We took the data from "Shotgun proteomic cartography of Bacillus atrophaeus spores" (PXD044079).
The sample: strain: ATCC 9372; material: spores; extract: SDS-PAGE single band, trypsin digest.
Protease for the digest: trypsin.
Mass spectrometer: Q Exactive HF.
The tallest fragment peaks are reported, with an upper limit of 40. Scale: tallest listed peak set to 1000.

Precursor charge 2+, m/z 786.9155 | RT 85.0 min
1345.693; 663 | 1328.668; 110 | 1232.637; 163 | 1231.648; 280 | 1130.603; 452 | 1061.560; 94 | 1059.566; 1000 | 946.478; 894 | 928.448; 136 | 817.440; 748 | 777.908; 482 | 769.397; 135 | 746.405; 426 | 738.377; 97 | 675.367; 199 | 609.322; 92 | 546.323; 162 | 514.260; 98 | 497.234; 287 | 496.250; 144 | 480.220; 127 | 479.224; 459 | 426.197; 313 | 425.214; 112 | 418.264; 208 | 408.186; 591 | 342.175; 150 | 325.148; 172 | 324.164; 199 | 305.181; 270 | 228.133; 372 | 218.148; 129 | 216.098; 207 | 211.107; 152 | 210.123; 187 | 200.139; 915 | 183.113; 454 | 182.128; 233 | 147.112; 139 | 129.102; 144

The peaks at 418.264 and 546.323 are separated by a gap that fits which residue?
The spacing comes out at 128.059. That corresponds to glutamine (Q), residue mass 128.059.

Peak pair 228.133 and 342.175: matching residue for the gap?
With a residue mass of 114.043, asparagine (N) matches the gap of 114.042.

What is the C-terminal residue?
Lysine, written K.

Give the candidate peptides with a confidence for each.
* QVNTALEAAEQLSAK [99%]

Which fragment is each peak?
m/z 147.112: y1
m/z 218.148: y2
m/z 305.181: y3
m/z 418.264: y4
m/z 546.323: y5
m/z 675.367: y6
m/z 746.405: y7
m/z 817.440: y8
m/z 946.478: y9
m/z 1059.566: y10
m/z 1130.603: y11
m/z 1231.648: y12
m/z 1345.693: y13
m/z 228.133: b2
m/z 342.175: b3
m/z 514.260: b5
m/z 129.102: y1-H2O
m/z 1328.668: y13-NH3
m/z 210.123: b2-H2O
m/z 211.107: b2-NH3
m/z 324.164: b3-H2O
m/z 325.148: b3-NH3
m/z 425.214: b4-H2O
m/z 426.197: b4-NH3
m/z 496.250: b5-H2O
m/z 497.234: b5-NH3
m/z 738.377: b7-H2O
m/z 200.139: a2
m/z 777.908: precursor-H2O^2
m/z 216.098: int. NT